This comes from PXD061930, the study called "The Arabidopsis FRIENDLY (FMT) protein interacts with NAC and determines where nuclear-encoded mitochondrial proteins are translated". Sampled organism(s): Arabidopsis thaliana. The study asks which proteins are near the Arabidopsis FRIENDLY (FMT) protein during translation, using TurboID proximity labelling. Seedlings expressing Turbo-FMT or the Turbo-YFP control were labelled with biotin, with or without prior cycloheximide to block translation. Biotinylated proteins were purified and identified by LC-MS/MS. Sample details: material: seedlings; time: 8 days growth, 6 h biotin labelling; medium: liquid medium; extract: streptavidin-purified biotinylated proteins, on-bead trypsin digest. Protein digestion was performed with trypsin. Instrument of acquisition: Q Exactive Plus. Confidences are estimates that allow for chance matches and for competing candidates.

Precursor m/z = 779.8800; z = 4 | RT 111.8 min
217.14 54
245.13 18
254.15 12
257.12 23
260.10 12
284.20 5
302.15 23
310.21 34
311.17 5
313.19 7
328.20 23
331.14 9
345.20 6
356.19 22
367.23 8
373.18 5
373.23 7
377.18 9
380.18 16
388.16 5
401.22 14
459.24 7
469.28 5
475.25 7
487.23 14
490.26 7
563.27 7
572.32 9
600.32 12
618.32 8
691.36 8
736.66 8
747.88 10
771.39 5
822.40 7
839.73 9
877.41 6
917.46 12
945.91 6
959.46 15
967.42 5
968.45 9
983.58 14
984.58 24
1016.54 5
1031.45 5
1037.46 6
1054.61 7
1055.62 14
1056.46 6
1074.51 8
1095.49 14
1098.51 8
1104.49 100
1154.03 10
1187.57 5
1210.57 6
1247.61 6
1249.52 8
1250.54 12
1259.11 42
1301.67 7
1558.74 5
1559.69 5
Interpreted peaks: y5 = 563.27, y6 = 691.36, y7 = 822.40, y8 = 959.46, y10 = 1187.57, y13 = 1559.69, y16^2 = 945.91, y19^2 = 1104.49, y19^3 = 736.66, y20^2 = 1154.03, y21^2 = 1210.57, y22^2 = 1259.11, y22^3 = 839.73, b2 = 245.13, b3 = 302.15, b4 = 373.18, b7 = 600.32, y19-H2O^2 = 1095.49, a2 = 217.14, a4 = 345.20, a7 = 572.32, precursor^2 = 1558.74, internal GVP = 254.15, internal GAAG = 257.12, internal MGA = 260.10, internal VPL = 310.21, internal MGAA = 331.14, internal GVPL = 367.23
Top candidate: IMGAAGVPLVPGYHGHEQDIDHMKSEAEK
Estimated probability: 99%
Other candidates: none close
Monoisotopic mass: 3115.4855 Da; Precursor error: +1.7 ppm; Share of listed intensity explained: 59%; Neutral mass: 3115.491 Da